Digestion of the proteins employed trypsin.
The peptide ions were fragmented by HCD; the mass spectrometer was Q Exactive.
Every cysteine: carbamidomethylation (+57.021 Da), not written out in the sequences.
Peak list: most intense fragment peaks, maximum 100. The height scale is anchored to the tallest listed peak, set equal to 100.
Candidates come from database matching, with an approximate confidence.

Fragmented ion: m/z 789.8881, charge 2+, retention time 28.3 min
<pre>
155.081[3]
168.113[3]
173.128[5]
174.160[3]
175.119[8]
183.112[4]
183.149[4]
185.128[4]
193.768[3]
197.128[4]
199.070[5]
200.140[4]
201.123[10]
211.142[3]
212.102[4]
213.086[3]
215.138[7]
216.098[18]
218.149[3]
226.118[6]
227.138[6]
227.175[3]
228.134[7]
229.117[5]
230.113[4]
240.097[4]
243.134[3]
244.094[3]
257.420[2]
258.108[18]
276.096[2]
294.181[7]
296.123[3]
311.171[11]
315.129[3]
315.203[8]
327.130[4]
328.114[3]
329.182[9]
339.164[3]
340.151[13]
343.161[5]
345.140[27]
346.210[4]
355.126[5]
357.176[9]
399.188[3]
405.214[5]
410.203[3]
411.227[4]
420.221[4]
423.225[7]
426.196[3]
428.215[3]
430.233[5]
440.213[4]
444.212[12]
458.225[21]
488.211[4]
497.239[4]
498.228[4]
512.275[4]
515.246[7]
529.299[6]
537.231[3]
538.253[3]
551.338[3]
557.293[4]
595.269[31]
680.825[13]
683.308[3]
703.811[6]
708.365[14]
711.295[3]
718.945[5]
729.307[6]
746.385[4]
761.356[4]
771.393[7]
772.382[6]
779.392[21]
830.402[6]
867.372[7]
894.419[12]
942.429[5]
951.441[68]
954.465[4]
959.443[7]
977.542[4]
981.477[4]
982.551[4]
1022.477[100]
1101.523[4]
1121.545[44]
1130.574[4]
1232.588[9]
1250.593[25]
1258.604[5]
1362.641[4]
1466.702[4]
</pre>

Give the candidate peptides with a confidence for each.
ISQEVAGDALGDEFK [99%]

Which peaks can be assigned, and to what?
173.128 (a2), 183.112 (b2-H2O), 185.128 (internal AL), 201.123 (b2), 216.098 (internal SQ), 228.134 (internal VAG), 229.117 (internal EV), 230.113 (internal QE-CO), 240.097 (internal QE-H2O), 244.094 (internal AGD), 258.108 (internal QE), 294.181 (y2), 311.171 (b3-H2O), 315.129 (internal AGDA), 327.130 (internal SQE-H2O), 329.182 (b3), 339.164 (internal QEV-H2O), 343.161 (internal VAGD), 345.140 (internal SQE), 357.176 (internal QEV), 405.214 (y3-H2O), 423.225 (y3), 428.215 (internal QEVA), 440.213 (b4-H2O), 444.212 (internal SQEV), 458.225 (b4), 529.299 (a5), 538.253 (y4), 557.293 (b5), 595.269 (y5), 680.825 (y13-H2O++), 779.392 (y7), 894.419 (y8), 951.441 (y9), 1022.477 (y10), 1121.545 (y11), 1232.588 (y12-H2O), 1250.593 (y12)

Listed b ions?
b2, b3, b4 and b5.

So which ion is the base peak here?
Ion y10 is the peak at m/z 1022.477: the last 10 residues (AGDALGDEFK), charge 1+.

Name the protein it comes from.
40S ribosomal protein S6 (LOC104230894, A0A1U7WQ94, Nicotiana sylvestris), residues 32 to 46; it is shared, with other genes numbering 1.

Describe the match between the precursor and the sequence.
Since the calculated m/z is 789.8859, the error works out to +2.7 ppm.